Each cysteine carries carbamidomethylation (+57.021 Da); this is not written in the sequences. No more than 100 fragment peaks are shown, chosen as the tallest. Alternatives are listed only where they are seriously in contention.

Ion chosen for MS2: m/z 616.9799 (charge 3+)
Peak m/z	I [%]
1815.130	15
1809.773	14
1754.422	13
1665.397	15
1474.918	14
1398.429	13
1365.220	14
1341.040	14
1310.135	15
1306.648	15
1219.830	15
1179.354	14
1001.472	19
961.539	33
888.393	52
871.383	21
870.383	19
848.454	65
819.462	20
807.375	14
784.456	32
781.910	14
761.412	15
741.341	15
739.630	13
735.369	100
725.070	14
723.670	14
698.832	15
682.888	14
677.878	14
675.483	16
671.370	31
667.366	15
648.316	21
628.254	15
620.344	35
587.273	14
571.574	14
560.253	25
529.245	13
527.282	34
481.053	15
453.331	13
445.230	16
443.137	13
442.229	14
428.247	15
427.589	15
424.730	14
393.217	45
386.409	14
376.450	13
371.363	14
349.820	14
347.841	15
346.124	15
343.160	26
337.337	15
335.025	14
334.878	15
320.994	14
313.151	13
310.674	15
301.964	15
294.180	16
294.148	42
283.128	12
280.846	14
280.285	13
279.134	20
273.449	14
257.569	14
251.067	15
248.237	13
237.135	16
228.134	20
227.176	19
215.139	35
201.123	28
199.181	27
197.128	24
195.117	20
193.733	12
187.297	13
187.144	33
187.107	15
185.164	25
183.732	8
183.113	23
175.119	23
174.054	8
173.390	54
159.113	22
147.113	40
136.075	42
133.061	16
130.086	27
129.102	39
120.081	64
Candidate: ITETDAQELIDNIVM[Oxidation]K (about even); alternatively ITETDAQEIIDNLVM[Oxidation]K (about even)
These differ only by I and L, which have the same mass.
Measured neutral mass: 1847.918 Da
Matched peaks for the leading candidate: 129.102 (y1-H2O); 130.086 (y1-NH3); 147.113 (y1); 187.144 (a2); 197.128 (b2-H2O); 215.139 (b2); 294.148 (y2); 310.674 (y5(2+)); 343.160 (internal IDN); 346.124 (internal ETD); 393.217 (y3); 424.730 (y7(2+)); 442.229 (internal AQEL); 445.230 (b4); 560.253 (b5); 620.344 (y5); 671.370 (y6-CH4SO); 735.369 (y6); 741.341 (b7-H2O); 784.456 (y7-CH4SO); 848.454 (y7); 870.383 (b8-H2O); 888.393 (b8); 961.539 (y8); 1001.472 (b9)

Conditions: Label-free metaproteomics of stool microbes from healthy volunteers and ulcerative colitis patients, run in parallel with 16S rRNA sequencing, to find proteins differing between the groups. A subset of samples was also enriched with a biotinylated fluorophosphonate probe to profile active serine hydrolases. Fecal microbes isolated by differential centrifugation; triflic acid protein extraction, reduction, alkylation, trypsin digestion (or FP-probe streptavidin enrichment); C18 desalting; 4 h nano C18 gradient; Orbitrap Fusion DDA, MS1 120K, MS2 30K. Recorded for this sample: organism: human gut microbiota; material: fecal microbes (stool). Peptides were generated by digestion with trypsin. Spectra were recorded on Orbitrap Fusion using HCD fragmentation.